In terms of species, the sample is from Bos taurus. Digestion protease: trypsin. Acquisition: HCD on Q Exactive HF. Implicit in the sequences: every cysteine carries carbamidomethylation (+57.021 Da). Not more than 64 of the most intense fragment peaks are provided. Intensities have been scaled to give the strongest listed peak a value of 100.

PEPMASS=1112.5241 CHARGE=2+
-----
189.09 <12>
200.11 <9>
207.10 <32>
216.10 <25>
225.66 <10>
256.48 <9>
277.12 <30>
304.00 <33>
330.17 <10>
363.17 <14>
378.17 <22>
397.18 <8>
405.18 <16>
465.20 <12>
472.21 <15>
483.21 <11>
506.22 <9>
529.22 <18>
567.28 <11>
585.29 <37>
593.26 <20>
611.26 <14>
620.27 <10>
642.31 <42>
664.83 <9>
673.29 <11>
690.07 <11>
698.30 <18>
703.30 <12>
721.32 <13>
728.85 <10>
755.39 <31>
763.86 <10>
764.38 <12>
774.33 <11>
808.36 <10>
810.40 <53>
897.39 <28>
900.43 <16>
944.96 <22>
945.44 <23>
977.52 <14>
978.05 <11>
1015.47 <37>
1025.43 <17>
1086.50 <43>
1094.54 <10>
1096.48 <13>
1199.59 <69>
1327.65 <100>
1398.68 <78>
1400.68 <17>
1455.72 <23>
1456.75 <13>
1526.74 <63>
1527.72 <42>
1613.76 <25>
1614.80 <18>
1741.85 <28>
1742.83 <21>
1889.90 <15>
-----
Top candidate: LSELDDRADALQAGASQFETS
Estimated confidence: secure
Chemical formula: C92H146N26O38
Precursor mass error: +2.0 ppm
Explained intensity: 57%
Bonds covered: 14 of 20
Order not fixed by the main ion series: L1-E3, L4-D6, R7-A8, T20-S21
Annotated peaks:
m/z 189.09: y2-H2O
m/z 207.10: y2
m/z 216.10: internal SQ
m/z 277.12: internal FE
m/z 330.17: b3
m/z 363.17: internal SQF
m/z 378.17: internal FET
m/z 465.20: y4-H2O
m/z 483.21: y4
m/z 593.26: y5-H2O
m/z 611.26: y5
m/z 673.29: b6
m/z 698.30: y6
m/z 763.86: b15 2+
m/z 897.39: y9
m/z 900.43: b8
m/z 944.96: b18 2+
m/z 1015.47: b9
m/z 1025.43: y10
m/z 1086.50: b10
m/z 1199.59: b11
m/z 1327.65: b12
m/z 1398.68: b13
m/z 1455.72: b14
m/z 1526.74: b15
m/z 1613.76: b16
m/z 1741.85: b17